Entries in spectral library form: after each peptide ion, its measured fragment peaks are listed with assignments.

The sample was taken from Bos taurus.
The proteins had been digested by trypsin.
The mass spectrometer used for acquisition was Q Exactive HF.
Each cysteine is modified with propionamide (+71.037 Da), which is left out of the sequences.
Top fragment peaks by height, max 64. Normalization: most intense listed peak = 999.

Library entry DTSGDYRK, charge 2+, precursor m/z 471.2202
70.066  86;
74.060  119 imm T;
84.045  32;
84.081  147 imm K-17;
86.097  37;
88.040  105 a1;
102.055  55;
110.072  75;
111.056  46;
116.071  37;
121.259  45;
126.055  42;
129.102  96 y1-18;
130.086  51 y1-17;
136.076  43 imm Y;
144.066  469;
145.060  49 internal SG;
147.113  109 y1;
161.092  89;
163.384  34;
170.666  34;
171.077  148;
175.118  88;
181.366  32;
189.087  999 a2;
199.071  339 b2-18;
212.960  103;
217.082  459 b2;
232.141  40;
233.643  42;
241.079  43;
260.088  78 internal SGD;
268.093  45;
286.105  192 b3-18;
303.214  50 y2;
303.582  39;
319.667  74 y5^2;
338.181  142;
354.176  117 y6-18^2;
363.182  698 y6^2;
387.184  44;
389.164  41 b7-18^2;
404.701  47 y7-18^2;
407.185  39;
413.708  267 y7^2;
453.212  119;
453.708  70;
462.213  235 prec-18^2;
462.709  122 prec-17^2;
466.277  467 y3;
489.243  37;
510.233  40;
581.302  78 y4;
597.258  101;
638.326  341 y5;
707.333  45;
725.358  634 y6
P(correct): 99%

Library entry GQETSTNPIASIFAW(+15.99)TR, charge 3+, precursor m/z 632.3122
136.076  254;
143.118  619;
147.113  254;
157.133  108;
159.112  291;
169.061  282 b2-17;
171.112  331;
173.128  126;
175.119  258 y1;
183.149  315;
185.128  177;
185.164  420;
186.087  420 b2;
187.108  225;
191.117  108;
201.123  227;
211.143  104;
213.159  319;
229.117  123;
230.618  138 y3-18^2;
240.134  330;
254.150  93;
258.144  224;
262.140  107;
276.166  107 y2;
282.180  102 internal PIA;
311.207  155;
332.196  88 internal IFA;
333.176  211;
339.202  100;
363.716  80;
446.262  316;
460.229  822 y3-18;
478.237  90 y3;
549.274  170 y4;
557.329  96;
559.343  153;
630.383  245;
678.333  94 y5-18;
683.260  123;
696.345  699 y5;
700.286  128 b7-18;
701.275  79 b7-17;
718.299  154 b7;
726.428  96;
748.884  153;
752.400  89;
777.451  411;
784.408  83;
784.914  134;
809.418  118 y6;
815.345  81 b8;
840.949  92;
878.461  86 y7-18;
888.477  85;
896.459  474 y7;
906.490  670;
949.479  93 y8-18;
950.487  99 y8-18 iso1;
967.497  999 y8;
979.539  99;
1005.552  107;
1092.583  316;
1177.632  202 y10
P(correct): 90%